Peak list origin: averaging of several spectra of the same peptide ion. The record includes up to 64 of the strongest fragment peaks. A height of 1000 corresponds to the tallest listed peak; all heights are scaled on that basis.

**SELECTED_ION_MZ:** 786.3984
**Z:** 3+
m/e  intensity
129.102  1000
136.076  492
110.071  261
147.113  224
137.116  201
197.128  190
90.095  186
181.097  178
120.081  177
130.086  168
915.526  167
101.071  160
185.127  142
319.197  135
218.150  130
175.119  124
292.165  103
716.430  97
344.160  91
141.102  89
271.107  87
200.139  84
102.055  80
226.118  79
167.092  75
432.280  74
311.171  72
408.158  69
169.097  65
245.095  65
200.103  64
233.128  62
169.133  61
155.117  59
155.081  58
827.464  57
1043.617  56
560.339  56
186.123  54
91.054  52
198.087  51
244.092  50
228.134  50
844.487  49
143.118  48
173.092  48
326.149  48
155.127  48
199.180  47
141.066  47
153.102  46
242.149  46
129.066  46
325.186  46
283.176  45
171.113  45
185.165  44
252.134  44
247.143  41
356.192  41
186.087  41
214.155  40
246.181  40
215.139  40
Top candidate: M[+15.9949]PYKGSVEN[+0.9840]GAYKAQGVQLTAK 0.99
Elemental formula: C103H165N27O34S | Calculated mass: 2356.1733 Da | Protein's organism: Escherichia coli
Fragment matches: 101.071: imm. Q, 102.055: imm. E, 129.102: y1-18, 130.086: y1-17, 136.076: imm. Y, 147.113: y1, 181.097: b2-64, 200.139: y2-18, 218.150: y2, 244.092: internal N[+0.9840]GA, 245.095: b2, 319.197: y3, 344.160: b3-64, 356.192: internal AQGV, 408.158: b3, 432.280: y4, 560.339: y5, 716.430: y7, 827.464: y8-17, 844.487: y8, 915.526: y9, 1043.617: y10

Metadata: The sample was sourced from Escherichia coli. Acquired with HCD fragmentation.